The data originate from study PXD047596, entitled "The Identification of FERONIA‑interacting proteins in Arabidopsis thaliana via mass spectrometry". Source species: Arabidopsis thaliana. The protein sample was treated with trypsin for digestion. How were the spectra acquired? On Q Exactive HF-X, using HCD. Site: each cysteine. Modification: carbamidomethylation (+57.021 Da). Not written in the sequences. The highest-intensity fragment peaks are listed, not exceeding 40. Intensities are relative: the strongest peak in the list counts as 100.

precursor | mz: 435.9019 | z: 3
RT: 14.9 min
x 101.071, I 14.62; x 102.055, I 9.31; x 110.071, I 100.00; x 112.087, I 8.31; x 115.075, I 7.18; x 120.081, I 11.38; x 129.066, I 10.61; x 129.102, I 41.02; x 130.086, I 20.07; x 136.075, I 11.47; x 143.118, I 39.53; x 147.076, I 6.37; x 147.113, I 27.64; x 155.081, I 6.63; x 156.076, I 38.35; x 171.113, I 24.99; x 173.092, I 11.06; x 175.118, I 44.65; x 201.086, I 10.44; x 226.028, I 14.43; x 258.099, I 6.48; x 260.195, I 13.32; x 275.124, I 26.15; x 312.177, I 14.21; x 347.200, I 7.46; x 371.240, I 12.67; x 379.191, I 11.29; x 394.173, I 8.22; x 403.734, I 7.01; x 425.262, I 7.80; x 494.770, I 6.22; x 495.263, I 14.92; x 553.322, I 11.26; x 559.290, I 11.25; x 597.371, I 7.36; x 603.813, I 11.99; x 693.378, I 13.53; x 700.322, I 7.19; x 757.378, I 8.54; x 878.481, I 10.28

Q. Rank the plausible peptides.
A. VAEQGSHSHLLK
Estimated probability: 99%

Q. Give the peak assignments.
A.
| m/z | ion |
|---|---|
| 110.071 | imm. H |
| 129.102 | y1-H2O |
| 143.118 | a2 |
| 147.113 | y1 |
| 171.113 | b2 |
| 130.086 | y1-NH3 |
| 495.263 | y9-NH3 2+ |
| 101.071 | imm. Q |
| 260.195 | y2 |
| 603.813 | y11 2+ |
| 559.290 | y10-H2O 2+ |
| 173.092 | internal AE-CO |
| 201.086 | internal AE |
| 878.481 | y8 |
| 102.055 | imm. E |
| 597.371 | y5 |
| 494.770 | y9-H2O 2+ |

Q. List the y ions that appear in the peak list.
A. y1, y2, y5, y8 and y11.